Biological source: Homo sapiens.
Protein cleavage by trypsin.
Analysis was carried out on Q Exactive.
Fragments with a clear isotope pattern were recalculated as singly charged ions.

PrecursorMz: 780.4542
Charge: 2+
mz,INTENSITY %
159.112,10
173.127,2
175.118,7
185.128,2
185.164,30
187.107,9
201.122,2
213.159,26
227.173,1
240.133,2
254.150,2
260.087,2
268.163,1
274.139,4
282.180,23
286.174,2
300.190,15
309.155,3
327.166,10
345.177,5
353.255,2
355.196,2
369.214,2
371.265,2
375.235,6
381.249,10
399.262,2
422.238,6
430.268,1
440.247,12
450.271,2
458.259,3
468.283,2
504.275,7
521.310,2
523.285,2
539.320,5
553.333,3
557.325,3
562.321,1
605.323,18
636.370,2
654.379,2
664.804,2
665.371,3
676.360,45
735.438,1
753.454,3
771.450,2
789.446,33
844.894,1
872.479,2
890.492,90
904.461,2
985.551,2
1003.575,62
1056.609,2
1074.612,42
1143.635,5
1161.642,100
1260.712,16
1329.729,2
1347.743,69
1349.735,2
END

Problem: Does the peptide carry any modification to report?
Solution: No modifications to list.

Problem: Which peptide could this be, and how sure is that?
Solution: {"LVSVSALTLATETVR": "secure"}

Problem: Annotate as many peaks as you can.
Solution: y1 at 175.118, y3 at 375.235, y4 at 504.275, y5 at 605.323, y6 at 676.360, y7 at 789.446, y8 at 890.492, y9 at 1003.575, y10 at 1074.612, y11 at 1161.642, y12 at 1260.712, y13 at 1347.743, b2 at 213.159, b3 at 300.190, b4 at 399.262, b6 at 557.325, y8-H2O at 872.479, y11-H2O at 1143.635, y13-H2O at 1329.729, y13-H2O++ at 665.371, b3-H2O at 282.180, b4-H2O at 381.249, b5-H2O at 468.283, b6-H2O at 539.320, b8-H2O at 753.454, a2 at 185.164, a4 at 371.265, internal VS-CO at 159.112, internal TV-CO at 173.127, internal AL at 185.128, internal VS at 187.107, internal TV at 201.122, internal VSV-H2O at 268.163, internal SVS at 274.139, internal VSV at 286.174, internal SVSA at 345.177